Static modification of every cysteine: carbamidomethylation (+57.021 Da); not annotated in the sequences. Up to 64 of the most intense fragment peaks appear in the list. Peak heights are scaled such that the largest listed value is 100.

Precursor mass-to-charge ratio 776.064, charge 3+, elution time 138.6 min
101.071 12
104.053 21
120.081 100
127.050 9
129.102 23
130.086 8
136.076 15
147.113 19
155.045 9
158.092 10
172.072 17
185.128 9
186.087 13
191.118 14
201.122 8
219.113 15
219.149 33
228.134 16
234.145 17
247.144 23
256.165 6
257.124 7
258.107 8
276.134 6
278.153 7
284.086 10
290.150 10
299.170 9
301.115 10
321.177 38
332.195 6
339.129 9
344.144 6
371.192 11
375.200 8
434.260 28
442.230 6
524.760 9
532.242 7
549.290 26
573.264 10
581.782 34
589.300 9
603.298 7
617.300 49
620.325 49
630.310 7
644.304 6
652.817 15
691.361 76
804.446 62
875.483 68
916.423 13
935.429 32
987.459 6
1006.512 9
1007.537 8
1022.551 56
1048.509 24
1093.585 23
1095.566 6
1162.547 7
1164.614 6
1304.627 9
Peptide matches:
- VFQDKDAMLNAAFALAADISSK 99%
Chemical formula: C103H164N26O33S; Calculated mass: 2325.1675 Da; Share of listed intensity explained: 86%; Cleavages seen: 16 of 21; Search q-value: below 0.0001; Precursor neutral mass: 2325.170 Da
Fragment annotation: y1 at 147.11, y2 at 234.15, y3 at 321.18, y4 at 434.26, y5 at 549.29, y6 at 620.33, y7 at 691.36, y8 at 804.45, y9 at 875.48, y10 at 1022.55, y11 at 1093.59, b2 at 247.14, b3 at 375.20, b8 at 935.43, b9 at 1048.51, b9++ at 524.76, b10 at 1162.55, b10++ at 581.78, b11++ at 617.30, b12 at 1304.63, b12++ at 652.82, y1-H2O at 129.10, y1-NH3 at 130.09, y6-NH3 at 603.30, b10-NH3++ at 573.26, b12-NH3++ at 644.30, a2 at 219.15, internal NA-CO at 158.09, internal AL at 185.13, internal NA at 186.09, internal AF-CO at 191.12, internal IS at 201.12, internal AF at 219.11, internal LN at 228.13, internal ALA at 256.17, internal NAA at 257.12, internal AAD at 258.11, internal FQ at 276.13, internal AAF at 290.15, internal LNA at 299.17, internal FAL at 332.20, internal LAAD at 371.19, immonium Q at 101.07, immonium M at 104.05, immonium F at 120.08

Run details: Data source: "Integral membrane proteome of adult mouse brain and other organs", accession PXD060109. Organism(s): Mus musculus. Experimental condition: genotype: wild type; material: kidney; extract: integral membrane fraction (carbonate-extracted); time: adult. Peptides were generated by digestion with trypsin.